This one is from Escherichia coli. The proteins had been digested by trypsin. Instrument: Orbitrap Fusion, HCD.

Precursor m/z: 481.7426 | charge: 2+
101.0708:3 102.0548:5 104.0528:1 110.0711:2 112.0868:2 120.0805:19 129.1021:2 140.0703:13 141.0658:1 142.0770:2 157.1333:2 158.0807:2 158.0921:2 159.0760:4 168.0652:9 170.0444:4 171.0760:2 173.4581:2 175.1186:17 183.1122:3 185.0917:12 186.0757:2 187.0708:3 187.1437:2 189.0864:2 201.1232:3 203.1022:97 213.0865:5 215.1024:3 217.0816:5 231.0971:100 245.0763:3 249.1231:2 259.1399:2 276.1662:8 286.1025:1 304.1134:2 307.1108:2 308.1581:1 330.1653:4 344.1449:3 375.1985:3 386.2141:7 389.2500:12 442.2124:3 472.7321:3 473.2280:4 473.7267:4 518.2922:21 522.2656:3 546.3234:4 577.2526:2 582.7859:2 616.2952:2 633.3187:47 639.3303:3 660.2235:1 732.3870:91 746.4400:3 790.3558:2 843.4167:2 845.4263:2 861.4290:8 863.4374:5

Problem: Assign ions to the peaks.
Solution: 102.0548 is E immonium | 112.0868 is R-NH3 immonium | 158.0921 is y1-NH3 | 175.1186 is y1 | 203.1022 is a2 | 213.0865 is b2-H2O | 215.1024 is internal VD | 217.0816 is internal DE-CO | 231.0971 is b2 | 245.0763 is internal DE | 259.1399 is y2-NH3 | 276.1662 is y2 | 308.1581 is y5-H2O^2 | 330.1653 is b3 | 344.1449 is internal EVD | 389.2500 is y3 | 472.7321 is precursor-H2O^2 | 473.2280 is precursor-NH3^2 | 473.7267 is precursor-NH3^2 iso1 | 518.2922 is y4 | 616.2952 is y5-NH3 | 633.3187 is y5 | 732.3870 is y6 | 843.4167 is y7-H2O | 861.4290 is y7

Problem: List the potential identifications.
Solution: TEVDELTR [confident]

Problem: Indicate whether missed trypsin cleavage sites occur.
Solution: No missed cleavages.